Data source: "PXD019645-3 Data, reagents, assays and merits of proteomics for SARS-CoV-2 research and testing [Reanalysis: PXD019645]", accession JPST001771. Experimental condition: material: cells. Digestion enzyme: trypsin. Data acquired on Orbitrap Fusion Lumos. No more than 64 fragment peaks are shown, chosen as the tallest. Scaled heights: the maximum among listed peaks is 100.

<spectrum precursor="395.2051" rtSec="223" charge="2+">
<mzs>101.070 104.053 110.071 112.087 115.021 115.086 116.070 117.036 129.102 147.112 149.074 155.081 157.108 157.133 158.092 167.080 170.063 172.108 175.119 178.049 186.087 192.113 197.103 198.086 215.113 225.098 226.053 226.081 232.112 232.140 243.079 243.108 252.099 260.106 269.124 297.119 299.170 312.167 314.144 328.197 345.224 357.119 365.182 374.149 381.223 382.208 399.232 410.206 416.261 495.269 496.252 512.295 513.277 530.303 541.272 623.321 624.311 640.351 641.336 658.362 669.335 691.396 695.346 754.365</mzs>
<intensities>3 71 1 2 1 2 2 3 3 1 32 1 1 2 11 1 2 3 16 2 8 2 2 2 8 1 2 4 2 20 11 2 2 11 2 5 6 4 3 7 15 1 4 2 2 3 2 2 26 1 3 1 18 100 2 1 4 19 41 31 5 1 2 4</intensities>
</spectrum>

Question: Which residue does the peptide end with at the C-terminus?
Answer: The residue is arginine (R).

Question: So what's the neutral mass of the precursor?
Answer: It comes to 788.396 Da, via (m/z − 1.00728) × 2.

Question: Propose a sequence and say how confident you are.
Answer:
  MQNALGR, probability 0.99

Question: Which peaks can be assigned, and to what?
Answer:
- y5, 530.30
- imm M, 104.05
- y6-17, 641.34
- y6, 658.36
- y4, 416.26
- y2, 232.14
- y5-17, 513.28
- y1, 175.12
- y3, 345.22
- b2-17, 243.08
- y1-17, 158.09
- b2, 260.11
- internal-NA, 186.09
- y2-17, 215.11
- y3-17, 328.20
- internal-NAL, 299.17
- imm Q, 101.07
- internal-QNA, 314.14
- b3, 374.15
- imm R-17, 112.09
- y4-17, 399.23
- a2, 232.11
- internal-QN, 243.11
- y1-18, 157.11
- b3-17, 357.12

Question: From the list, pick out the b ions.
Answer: b2 and b3.